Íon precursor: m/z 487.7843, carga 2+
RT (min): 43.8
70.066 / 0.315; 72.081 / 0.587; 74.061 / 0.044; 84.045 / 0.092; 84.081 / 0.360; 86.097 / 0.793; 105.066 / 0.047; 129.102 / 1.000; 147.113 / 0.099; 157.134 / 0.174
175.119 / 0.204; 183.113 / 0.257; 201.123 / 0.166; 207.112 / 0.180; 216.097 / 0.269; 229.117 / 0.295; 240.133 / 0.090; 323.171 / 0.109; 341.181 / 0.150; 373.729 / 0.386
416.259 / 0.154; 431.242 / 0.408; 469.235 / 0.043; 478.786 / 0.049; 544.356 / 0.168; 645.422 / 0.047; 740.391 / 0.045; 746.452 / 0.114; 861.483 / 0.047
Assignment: LDTTKLQR
How sure: 99%
Other contenders: none found
Calculated monoisotopic mass: 973.5556 Da
Error: -1.6 ppm
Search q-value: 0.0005
Organism: Pseudomonas putida
Neutral mass: 973.554 Da
Peak assignments: 74.06 = Imm-T, 84.05 = Imm-Q-17, 84.08 = Imm-K-17, 86.10 = Imm-L/I, 175.12 = y1, 201.12 = a2, 229.12 = b2, 373.73 = y6(2+), 416.26 = y3, 431.24 = y7(2+), 544.36 = y4, 746.45 = y6, 861.48 = y7

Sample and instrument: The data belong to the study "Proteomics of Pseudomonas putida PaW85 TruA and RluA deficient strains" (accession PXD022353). The material is from Pseudomonas putida KT2440. Recorded for this sample: strain: PaW85 (KT2440 isogenic); material: whole cells; genotype: wild type; medium: M9 glucose + casamino acids; time: mid-log phase. Digested with trypsin. The mass spectrometer was LTQ Orbitrap XL.